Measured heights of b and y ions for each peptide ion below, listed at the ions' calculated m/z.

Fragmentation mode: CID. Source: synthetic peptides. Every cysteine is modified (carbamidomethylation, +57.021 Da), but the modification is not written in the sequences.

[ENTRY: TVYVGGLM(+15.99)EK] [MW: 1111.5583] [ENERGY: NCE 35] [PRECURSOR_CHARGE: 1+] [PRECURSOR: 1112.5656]
|| m/z (Th) || Rel. Int. || Ion ||
|| 364.19 || 4 || b3 ||
|| 423.19 || 23 || y3 ||
|| 463.26 || 1 || b4 ||
|| 520.28 || 2 || b5 ||
|| 536.27 || 10 || y4 ||
|| 577.30 || 9 || b6 ||
|| 593.30 || 19 || y5 ||
|| 650.32 || 87 || y6 ||
|| 690.38 || 14 || b7 ||
|| 749.39 || 45 || y7 ||
|| 837.42 || 7 || b8 ||
|| 912.45 || 100 || y8 ||
|| 966.46 || 17 || b9 ||
|| 1011.52 || 2 || y9 ||

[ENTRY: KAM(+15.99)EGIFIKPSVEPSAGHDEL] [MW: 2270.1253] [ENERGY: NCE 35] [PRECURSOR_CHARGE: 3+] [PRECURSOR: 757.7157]
|| m/z (Th) || Rel. Int. || Ion ||
|| 257.12 || 1 || y4^2+ ||
|| 261.14 || 1 || y2 ||
|| 267.12 || 1 || b5^2+ ||
|| 321.15 || 1 || y6^2+ ||
|| 347.17 || 2 || b3 ||
|| 376.17 || 4 || y3 ||
|| 397.20 || 3 || b7^2+ ||
|| 413.19 || 15 || y8^2+ ||
|| 476.22 || 3 || b4 ||
|| 513.23 || 8 || y4 ||
|| 517.79 || 4 || b9^2+ ||
|| 527.25 || 10 || y10^2+ ||
|| 533.24 || 3 || b5 ||
|| 566.32 || 9 || b10^2+ ||
|| 570.25 || 15 || y5 ||
|| 619.29 || 59 || y12^2+ ||
|| 641.29 || 12 || y6 ||
|| 646.32 || 22 || b6 ||
|| 659.37 || 13 || b12^2+ ||
|| 683.34 || 39 || y13^2+ ||
|| 723.89 || 22 || b13^2+ ||
|| 728.32 || 13 || y7 ||
|| 772.41 || 2 || b14^2+ ||
|| 793.39 || 25 || b7 ||
|| 813.41 || 12 || y15^2+ ||
|| 825.37 || 79 || y8 ||
|| 851.45 || 11 || b16^2+ ||
|| 869.95 || 5 || y16^2+ ||
|| 879.96 || 6 || b17^2+ ||
|| 898.46 || 12 || y17^2+ ||
|| 906.48 || 100 || b8 ||
|| 948.49 || 19 || b18^2+ ||
|| 954.42 || 13 || y9 ||
|| 962.99 || 4 || y18^2+ ||
|| 1006.00 || 20 || b19^2+ ||
|| 1034.57 || 41 || b9 ||
|| 1036.50 || 12 || y19^2+ ||
|| 1053.48 || 9 || y10 ||
|| 1070.52 || 11 || b20^2+ ||
|| 1072.02 || 35 || y20^2+ ||
|| 1131.62 || 2 || b10 ||
|| 1140.52 || 7 || y11 ||
|| 1218.66 || 1 || b11 ||
|| 1237.57 || 62 || y12 ||
|| 1317.72 || 1 || b12 ||
|| 1365.66 || 3 || y13 ||
|| 1446.77 || 1 || b13 ||
|| 1543.82 || 1 || b14 ||
|| 1625.82 || 1 || y15 ||

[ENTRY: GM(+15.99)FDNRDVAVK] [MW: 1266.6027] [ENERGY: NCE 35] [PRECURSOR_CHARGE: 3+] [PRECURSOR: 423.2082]
|| m/z (Th) || Rel. Int. || Ion ||
|| 147.11 || 1 || y1 ||
|| 159.11 || 1 || y3^2+ ||
|| 205.06 || 7 || b2 ||
|| 208.65 || 1 || y4^2+ ||
|| 246.18 || 1 || y2 ||
|| 266.16 || 1 || y5^2+ ||
|| 317.22 || 2 || y3 ||
|| 344.21 || 1 || y6^2+ ||
|| 352.13 || 2 || b3 ||
|| 369.16 || 1 || b6^2+ ||
|| 401.23 || 26 || y7^2+ ||
|| 416.29 || 1 || y4 ||
|| 426.67 || 1 || b7^2+ ||
|| 458.75 || 11 || y8^2+ ||
|| 467.16 || 6 || b4 ||
|| 476.20 || 1 || b8^2+ ||
|| 511.72 || 2 || b9^2+ ||
|| 531.31 || 1 || y5 ||
|| 532.28 || 100 || y9^2+ ||
|| 561.26 || 2 || b10^2+ ||
|| 581.20 || 1 || b5 ||
|| 605.80 || 1 || y10^2+ ||
|| 687.41 || 1 || y6 ||
|| 737.30 || 1 || b6 ||
|| 852.33 || 1 || b7 ||
|| 951.40 || 1 || b8 ||
|| 1022.44 || 1 || b9 ||

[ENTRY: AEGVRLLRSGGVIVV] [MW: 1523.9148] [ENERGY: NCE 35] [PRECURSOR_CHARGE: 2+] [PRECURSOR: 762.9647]
|| m/z (Th) || Rel. Int. || Ion ||
|| 217.15 || 1 || y2 ||
|| 258.11 || 1 || b3 ||
|| 330.24 || 1 || y3 ||
|| 357.18 || 1 || b4 ||
|| 370.23 || 1 || b7^2+ ||
|| 393.75 || 1 || y8^2+ ||
|| 429.31 || 1 || y4 ||
|| 448.28 || 2 || b8^2+ ||
|| 450.29 || 1 || y9^2+ ||
|| 486.33 || 1 || y5 ||
|| 491.79 || 1 || b9^2+ ||
|| 513.28 || 4 || b5 ||
|| 520.30 || 1 || b10^2+ ||
|| 543.35 || 1 || y6 ||
|| 548.81 || 3 || b11^2+ ||
|| 598.35 || 6 || b12^2+ ||
|| 626.36 || 1 || b6 ||
|| 630.38 || 1 || y7 ||
|| 634.41 || 1 || y12^2+ ||
|| 654.89 || 14 || b13^2+ ||
|| 662.92 || 100 || y13^2+ ||
|| 704.43 || 27 || b14^2+ ||
|| 727.45 || 3 || y14^2+ ||
|| 739.45 || 4 || b7 ||
|| 786.48 || 1 || y8 ||
|| 895.55 || 3 || b8 ||
|| 899.57 || 2 || y9 ||
|| 982.58 || 1 || b9 ||
|| 1012.65 || 6 || y10 ||
|| 1039.60 || 1 || b10 ||
|| 1096.62 || 1 || b11 ||
|| 1168.75 || 1 || y11 ||
|| 1195.69 || 1 || b12 ||
|| 1267.82 || 1 || y12 ||
|| 1308.77 || 1 || b13 ||
|| 1324.84 || 1 || y13 ||
|| 1407.84 || 1 || b14 ||

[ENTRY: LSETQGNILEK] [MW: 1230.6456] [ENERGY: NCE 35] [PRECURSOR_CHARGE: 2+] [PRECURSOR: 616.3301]
|| m/z (Th) || Rel. Int. || Ion ||
|| 276.16 || 1 || y2 ||
|| 308.69 || 1 || y5^2+ ||
|| 401.23 || 2 || y7^2+ ||
|| 502.32 || 14 || y4 ||
|| 559.27 || 31 || b5 ||
|| 559.79 || 31 || y10^2+ ||
|| 616.29 || 1 || b6 ||
|| 616.37 || 1 || y5 ||
|| 673.39 || 100 || y6 ||
|| 730.34 || 3 || b7 ||
|| 801.45 || 40 || y7 ||
|| 843.42 || 9 || b8 ||
|| 902.49 || 54 || y8 ||
|| 956.50 || 9 || b9 ||
|| 1031.54 || 25 || y9 ||
|| 1085.55 || 12 || b10 ||
|| 1118.57 || 9 || y10 ||

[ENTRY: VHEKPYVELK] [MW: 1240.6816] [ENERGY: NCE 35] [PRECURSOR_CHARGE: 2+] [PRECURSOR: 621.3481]
|| m/z (Th) || Rel. Int. || Ion ||
|| 237.13 || 45 || b2 ||
|| 260.20 || 20 || y2 ||
|| 296.17 || 1 || b5^2+ ||
|| 326.19 || 1 || y5^2+ ||
|| 366.18 || 39 || b3 ||
|| 389.24 || 3 || y3 ||
|| 427.23 || 1 || b7^2+ ||
|| 488.31 || 3 || y4 ||
|| 491.75 || 7 || b8^2+ ||
|| 494.27 || 10 || b4 ||
|| 503.28 || 1 || y8^2+ ||
|| 548.30 || 18 || b9^2+ ||
|| 571.81 || 90 || y9^2+ ||
|| 591.32 || 2 || b5 ||
|| 651.37 || 2 || y5 ||
|| 748.42 || 63 || y6 ||
|| 754.39 || 4 || b6 ||
|| 853.46 || 11 || b7 ||
|| 876.52 || 44 || y7 ||
|| 982.50 || 62 || b8 ||
|| 1005.56 || 100 || y8 ||
|| 1095.58 || 21 || b9 ||
|| 1142.62 || 1 || y9 ||

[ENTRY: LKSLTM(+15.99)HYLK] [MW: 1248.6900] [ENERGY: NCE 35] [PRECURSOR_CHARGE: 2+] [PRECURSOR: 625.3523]
|| m/z (Th) || Rel. Int. || Ion ||
|| 242.19 || 20 || b2 ||
|| 260.20 || 6 || y2 ||
|| 272.18 || 9 || b5^2+ ||
|| 329.22 || 5 || b3 ||
|| 354.18 || 11 || y5^2+ ||
|| 414.23 || 7 || b7^2+ ||
|| 423.26 || 10 || y3 ||
|| 442.30 || 7 || b4 ||
|| 461.25 || 2 || y7^2+ ||
|| 495.76 || 6 || b8^2+ ||
|| 504.76 || 15 || y8^2+ ||
|| 543.35 || 10 || b5 ||
|| 552.30 || 50 || b9^2+ ||
|| 560.32 || 11 || y4 ||
|| 568.81 || 22 || y9^2+ ||
|| 690.39 || 3 || b6 ||
|| 707.35 || 10 || y5 ||
|| 808.40 || 22 || y6 ||
|| 827.44 || 7 || b7 ||
|| 921.49 || 20 || y7 ||
|| 990.51 || 27 || b8 ||
|| 1008.52 || 100 || y8 ||
|| 1103.59 || 27 || b9 ||
|| 1136.61 || 1 || y9 ||

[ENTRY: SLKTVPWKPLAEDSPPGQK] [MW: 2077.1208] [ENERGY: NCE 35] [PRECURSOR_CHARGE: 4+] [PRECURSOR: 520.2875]
|| m/z (Th) || Rel. Int. || Ion ||
|| 147.11 || 1 || y1 ||
|| 165.11 || 1 || b3^2+ ||
|| 201.12 || 4 || b2 ||
|| 215.13 || 3 || y4^2+ ||
|| 263.65 || 49 || y5^2+ ||
|| 265.17 || 3 || b5^2+ ||
|| 275.17 || 2 || y2 ||
|| 307.17 || 24 || y6^2+ ||
|| 313.70 || 7 || b6^2+ ||
|| 314.19 || 7 || b8^3+ ||
|| 329.22 || 3 || b3 ||
|| 332.19 || 9 || y3 ||
|| 346.54 || 2 || b9^3+ ||
|| 364.68 || 21 || y7^2+ ||
|| 384.24 || 2 || b10^3+ ||
|| 406.74 || 4 || b7^2+ ||
|| 407.92 || 11 || b11^3+ ||
|| 429.20 || 80 || y8^2+ ||
|| 429.25 || 80 || y4 ||
|| 430.27 || 23 || b4 ||
|| 450.93 || 50 || b12^3+ ||
|| 470.78 || 13 || b8^2+ ||
|| 489.27 || 30 || b13^3+ ||
|| 526.30 || 48 || y5 ||
|| 529.33 || 41 || b5 ||
|| 550.29 || 2 || y15^3+ ||
|| 550.63 || 2 || b15^3+ ||
|| 569.79 || 2 || y11^2+ ||
|| 575.85 || 18 || b10^2+ ||
|| 583.98 || 7 || y16^3+ ||
|| 611.37 || 98 || b11^2+ ||
|| 613.33 || 27 || y6 ||
|| 626.39 || 11 || b6 ||
|| 626.68 || 11 || y17^3+ ||
|| 633.84 || 6 || y12^2+ ||
|| 644.68 || 19 || b18^3+ ||
|| 664.37 || 9 || y18^3+ ||
|| 675.89 || 52 || b12^2+ ||
|| 726.88 || 4 || y13^2+ ||
|| 728.36 || 20 || y7 ||
|| 733.41 || 100 || b13^2+ ||
|| 775.40 || 3 || y14^2+ ||
|| 776.92 || 71 || b14^2+ ||
|| 812.47 || 7 || b7 ||
|| 857.40 || 1 || y8 ||
|| 875.46 || 1 || y16^2+ ||
|| 902.49 || 1 || b17^2+ ||
|| 928.44 || 1 || y9 ||
|| 939.51 || 1 || y17^2+ ||
|| 940.56 || 1 || b8 ||
|| 966.51 || 1 || b18^2+ ||
|| 1037.61 || 1 || b9 ||
|| 1150.70 || 1 || b10 ||
|| 1465.80 || 1 || b13 ||

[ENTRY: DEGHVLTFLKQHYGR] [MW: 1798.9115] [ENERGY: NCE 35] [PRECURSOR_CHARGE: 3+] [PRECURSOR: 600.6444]
|| m/z (Th) || Rel. Int. || Ion ||
|| 175.12 || 5 || y1 ||
|| 198.11 || 1 || y3^2+ ||
|| 220.08 || 1 || b4^2+ ||
|| 232.14 || 7 || y2 ||
|| 245.08 || 6 || b2 ||
|| 266.63 || 3 || y4^2+ ||
|| 269.62 || 1 || b5^2+ ||
|| 302.10 || 2 || b3 ||
|| 326.16 || 1 || b6^2+ ||
|| 330.66 || 5 || y5^2+ ||
|| 394.71 || 9 || y6^2+ ||
|| 395.20 || 23 || y3 ||
|| 439.16 || 22 || b4 ||
|| 450.22 || 8 || b8^2+ ||
|| 451.25 || 16 || y7^2+ ||
|| 506.76 || 5 || b9^2+ ||
|| 524.79 || 25 || y8^2+ ||
|| 532.26 || 54 || y4 ||
|| 538.23 || 25 || b5 ||
|| 570.81 || 14 || b10^2+ ||
|| 575.31 || 34 || y9^2+ ||
|| 631.85 || 94 || y10^2+ ||
|| 634.84 || 15 || b11^2+ ||
|| 651.31 || 12 || b6 ||
|| 660.32 || 52 || y5 ||
|| 681.39 || 100 || y11^2+ ||
|| 703.36 || 9 || b12^2+ ||
|| 749.92 || 16 || y12^2+ ||
|| 752.36 || 7 || b7 ||
|| 778.43 || 45 || y13^2+ ||
|| 784.90 || 5 || b13^2+ ||
|| 788.42 || 19 || y6 ||
|| 813.41 || 6 || b14^2+ ||
|| 842.95 || 4 || y14^2+ ||
|| 899.43 || 12 || b8 ||
|| 901.50 || 6 || y7 ||
|| 1012.51 || 21 || b9 ||
|| 1140.60 || 4 || b10 ||
|| 1149.62 || 1 || y9 ||
|| 1262.70 || 1 || y10 ||
|| 1268.66 || 1 || b11 ||
|| 1361.77 || 1 || y11 ||

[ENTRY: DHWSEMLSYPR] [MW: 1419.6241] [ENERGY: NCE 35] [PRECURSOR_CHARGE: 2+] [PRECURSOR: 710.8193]
|| m/z (Th) || Rel. Int. || Ion ||
|| 253.09 || 39 || b2 ||
|| 272.17 || 12 || y2 ||
|| 318.18 || 1 || y5^2+ ||
|| 328.13 || 1 || b5^2+ ||
|| 435.24 || 18 || y3 ||
|| 439.17 || 35 || b3 ||
|| 448.22 || 2 || y7^2+ ||
|| 450.19 || 1 || b7^2+ ||
|| 522.27 || 28 || y4 ||
|| 526.20 || 14 || b4 ||
|| 575.24 || 1 || b9^2+ ||
|| 584.78 || 1 || y9^2+ ||
|| 635.35 || 20 || y5 ||
|| 653.31 || 28 || y10^2+ ||
|| 655.25 || 14 || b5 ||
|| 766.39 || 21 || y6 ||
|| 786.29 || 12 || b6 ||
|| 895.43 || 33 || y7 ||
|| 899.37 || 20 || b7 ||
|| 982.47 || 79 || y8 ||
|| 986.40 || 11 || b8 ||
|| 1149.47 || 7 || b9 ||
|| 1168.55 || 100 || y9 ||
|| 1246.52 || 2 || b10 ||

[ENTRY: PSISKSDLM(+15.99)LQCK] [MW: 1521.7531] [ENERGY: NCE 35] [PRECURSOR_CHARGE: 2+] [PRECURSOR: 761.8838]
|| m/z (Th) || Rel. Int. || Ion ||
|| 298.18 || 9 || b3 ||
|| 307.14 || 24 || y2 ||
|| 358.18 || 2 || b7^2+ ||
|| 385.21 || 18 || b4 ||
|| 435.20 || 14 || y3 ||
|| 462.22 || 5 || y7^2+ ||
|| 488.24 || 4 || b9^2+ ||
|| 505.74 || 3 || y8^2+ ||
|| 513.30 || 31 || b5 ||
|| 544.79 || 8 || b10^2+ ||
|| 548.29 || 24 || y4 ||
|| 569.78 || 7 || y9^2+ ||
|| 600.34 || 12 || b6 ||
|| 608.82 || 10 || b11^2+ ||
|| 613.30 || 13 || y10^2+ ||
|| 669.84 || 26 || y11^2+ ||
|| 688.83 || 22 || b12^2+ ||
|| 695.32 || 28 || y5 ||
|| 713.36 || 39 || y12^2+ ||
|| 715.36 || 45 || b7 ||
|| 808.41 || 54 || y6 ||
|| 828.45 || 19 || b8 ||
|| 923.43 || 25 || y7 ||
|| 975.48 || 19 || b9 ||
|| 1010.46 || 100 || y8 ||
|| 1088.57 || 19 || b10 ||
|| 1138.56 || 22 || y9 ||
|| 1216.62 || 27 || b11 ||
|| 1225.59 || 31 || y10 ||
|| 1338.68 || 4 || y11 ||
|| 1376.65 || 5 || b12 ||
|| 1425.71 || 1 || y12 ||

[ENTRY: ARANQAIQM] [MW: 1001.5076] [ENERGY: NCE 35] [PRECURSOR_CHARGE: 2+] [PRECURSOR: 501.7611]
|| m/z (Th) || Rel. Int. || Ion ||
|| 150.06 || 4 || y1 ||
|| 207.12 || 1 || b4^2+ ||
|| 228.15 || 1 || b2 ||
|| 271.15 || 1 || b5^2+ ||
|| 278.12 || 44 || y2 ||
|| 299.18 || 1 || b3 ||
|| 306.66 || 4 || b6^2+ ||
|| 363.21 || 37 || b7^2+ ||
|| 391.20 || 8 || y3 ||
|| 413.23 || 7 || b4 ||
|| 427.24 || 79 || b8^2+ ||
|| 462.24 || 7 || y4 ||
|| 466.24 || 2 || y8^2+ ||
|| 541.28 || 9 || b5 ||
|| 590.30 || 1 || y5 ||
|| 612.32 || 19 || b6 ||
|| 704.34 || 1 || y6 ||
|| 725.41 || 100 || b7 ||
|| 775.38 || 3 || y7 ||
|| 853.46 || 24 || b8 ||
|| 931.48 || 1 || y8 ||

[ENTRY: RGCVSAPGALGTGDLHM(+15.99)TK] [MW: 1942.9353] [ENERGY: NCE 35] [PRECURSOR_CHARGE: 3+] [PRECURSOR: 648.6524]
|| m/z (Th) || Rel. Int. || Ion ||
|| 198.10 || 1 || y3^2+ ||
|| 214.13 || 1 || b2 ||
|| 237.12 || 1 || b4^2+ ||
|| 248.16 || 2 || y2 ||
|| 266.63 || 1 || y4^2+ ||
|| 280.63 || 1 || b5^2+ ||
|| 316.15 || 1 || b6^2+ ||
|| 323.17 || 6 || y5^2+ ||
|| 364.68 || 2 || b7^2+ ||
|| 374.16 || 2 || b3 ||
|| 380.69 || 6 || y6^2+ ||
|| 393.19 || 11 || b8^2+ ||
|| 395.20 || 16 || y3 ||
|| 409.20 || 8 || y7^2+ ||
|| 428.71 || 39 || b9^2+ ||
|| 459.72 || 19 || y8^2+ ||
|| 473.23 || 9 || b4 ||
|| 485.25 || 27 || b10^2+ ||
|| 488.23 || 28 || y9^2+ ||
|| 513.76 || 18 || b11^2+ ||
|| 532.25 || 28 || y4 ||
|| 544.77 || 20 || y10^2+ ||
|| 560.26 || 20 || b5 ||
|| 564.28 || 18 || b12^2+ ||
|| 580.29 || 7 || y11^2+ ||
|| 592.80 || 7 || b13^2+ ||
|| 631.30 || 100 || b6 ||
|| 645.34 || 1 || y5 ||
|| 650.31 || 1 || b14^2+ ||
|| 657.33 || 11 || y13^2+ ||
|| 692.85 || 5 || y14^2+ ||
|| 706.85 || 8 || b15^2+ ||
|| 728.35 || 3 || b7 ||
|| 736.36 || 5 || y15^2+ ||
|| 760.37 || 18 || y6 ||
|| 775.38 || 30 || b16^2+ ||
|| 785.37 || 29 || b8 ||
|| 817.39 || 53 || y7 ||
|| 848.90 || 21 || b17^2+ ||
|| 856.41 || 100 || b9 ||
|| 865.91 || 4 || y17^2+ ||
|| 894.42 || 6 || y18^2+ ||
|| 899.42 || 19 || b18^2+ ||
|| 918.43 || 26 || y8 ||
|| 969.49 || 34 || b10 ||
|| 975.46 || 68 || y9 ||
|| 1026.51 || 14 || b11 ||
|| 1088.54 || 8 || y10 ||
|| 1127.56 || 4 || b12 ||
|| 1159.58 || 1 || y11 ||
|| 1184.58 || 1 || b13 ||
|| 1216.60 || 2 || y12 ||
|| 1299.61 || 6 || b14 ||
|| 1313.65 || 1 || y13 ||
|| 1412.70 || 1 || b15 ||
|| 1549.75 || 1 || b16 ||

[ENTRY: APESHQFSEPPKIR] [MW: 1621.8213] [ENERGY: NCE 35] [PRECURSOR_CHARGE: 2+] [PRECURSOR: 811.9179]
|| m/z (Th) || Rel. Int. || Ion ||
|| 288.20 || 1 || y2 ||
|| 298.14 || 1 || b3 ||
|| 385.17 || 1 || b4 ||
|| 399.18 || 1 || b7^2+ ||
|| 416.30 || 1 || y3 ||
|| 487.28 || 1 || y8^2+ ||
|| 513.35 || 3 || y4 ||
|| 522.23 || 6 || b5 ||
|| 551.31 || 2 || y9^2+ ||
|| 555.75 || 1 || b10^2+ ||
|| 604.27 || 1 || b11^2+ ||
|| 610.40 || 100 || y5 ||
|| 619.84 || 4 || y10^2+ ||
|| 650.29 || 13 || b6 ||
|| 663.35 || 26 || y11^2+ ||
|| 668.32 || 1 || b12^2+ ||
|| 724.86 || 2 || b13^2+ ||
|| 727.87 || 12 || y12^2+ ||
|| 739.45 || 9 || y6 ||
|| 776.40 || 15 || y13^2+ ||
|| 797.36 || 13 || b7 ||
|| 826.48 || 17 || y7 ||
|| 884.39 || 4 || b8 ||
|| 973.55 || 33 || y8 ||
|| 1013.43 || 44 || b9 ||
|| 1101.61 || 20 || y9 ||
|| 1110.49 || 1 || b10 ||
|| 1207.54 || 1 || b11 ||
|| 1238.66 || 4 || y10 ||
|| 1325.70 || 3 || y11 ||
|| 1335.63 || 1 || b12 ||
|| 1448.72 || 3 || b13 ||
|| 1454.74 || 2 || y12 ||